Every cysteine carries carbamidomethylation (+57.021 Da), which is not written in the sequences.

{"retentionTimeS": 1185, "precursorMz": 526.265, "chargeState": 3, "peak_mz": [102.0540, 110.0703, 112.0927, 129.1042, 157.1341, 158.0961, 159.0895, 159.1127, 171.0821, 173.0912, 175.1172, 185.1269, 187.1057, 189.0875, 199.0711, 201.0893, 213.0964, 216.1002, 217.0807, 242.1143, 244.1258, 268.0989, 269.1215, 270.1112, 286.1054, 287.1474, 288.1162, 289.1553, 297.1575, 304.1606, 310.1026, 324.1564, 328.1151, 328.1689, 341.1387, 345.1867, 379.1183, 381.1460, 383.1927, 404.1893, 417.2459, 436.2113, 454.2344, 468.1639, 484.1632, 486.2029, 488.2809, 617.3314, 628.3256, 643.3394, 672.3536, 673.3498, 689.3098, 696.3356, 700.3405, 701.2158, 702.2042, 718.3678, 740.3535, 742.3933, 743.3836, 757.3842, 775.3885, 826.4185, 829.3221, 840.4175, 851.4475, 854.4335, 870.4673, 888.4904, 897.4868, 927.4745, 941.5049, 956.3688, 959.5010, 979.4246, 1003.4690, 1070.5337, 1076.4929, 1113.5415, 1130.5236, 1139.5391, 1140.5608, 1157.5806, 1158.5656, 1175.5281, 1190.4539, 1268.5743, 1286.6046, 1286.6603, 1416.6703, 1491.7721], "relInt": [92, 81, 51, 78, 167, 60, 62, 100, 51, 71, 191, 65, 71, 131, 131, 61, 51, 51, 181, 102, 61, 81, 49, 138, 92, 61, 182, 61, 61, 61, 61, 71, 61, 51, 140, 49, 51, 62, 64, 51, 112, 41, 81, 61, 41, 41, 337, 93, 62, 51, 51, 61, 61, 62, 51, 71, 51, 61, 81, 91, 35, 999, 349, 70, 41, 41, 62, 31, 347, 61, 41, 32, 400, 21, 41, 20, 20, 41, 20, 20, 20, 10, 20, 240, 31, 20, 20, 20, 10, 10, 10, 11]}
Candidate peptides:
- VSSQSEAIGTEALER (0.99)
Formula: C64H109N19O27; Bonds covered: 10 of 14; Neutral mass: 1575.773 Da; Residues whose order the peaks leave open: V1-S2, S3-E6
Assigned peaks: imm(E) = 102.0540 | internal AI-CO = 157.1341 | a(2) = 159.1127 | y(1) = 175.1172 | internal AI = 185.1269 | b(2) = 187.1057 | internal SE-CO = 189.0875 | internal SE-H2O = 199.0711 | internal SE = 217.0807 | internal SEA = 288.1162 | y(2) = 304.1606 | y(3) = 417.2459 | y(4) = 488.2809 | y(5) = 617.3314 | b(7) = 689.3098 | y(6) = 718.3678 | y(7)-H2O = 757.3842 | y(7) = 775.3885 | y(8)-H2O = 870.4673 | y(8) = 888.4904 | y(9)-H2O = 941.5049 | y(9) = 959.5010 | y(10)-H2O = 1070.5337 | y(11)-H2O = 1157.5806 | y(11)-NH3 = 1158.5656 | y(12)-NH3 = 1286.6046

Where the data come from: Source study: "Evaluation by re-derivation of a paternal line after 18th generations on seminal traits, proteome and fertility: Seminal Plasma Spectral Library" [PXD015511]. The sample originates from Oryctolagus cuniculus. Experimental condition: strain: paternal line R; material: seminal plasma; extract: 1D SDS-PAGE gel slices, in-gel trypsin digest. Proteins were proteolysed with trypsin. These spectra were measured on TripleTOF 5600.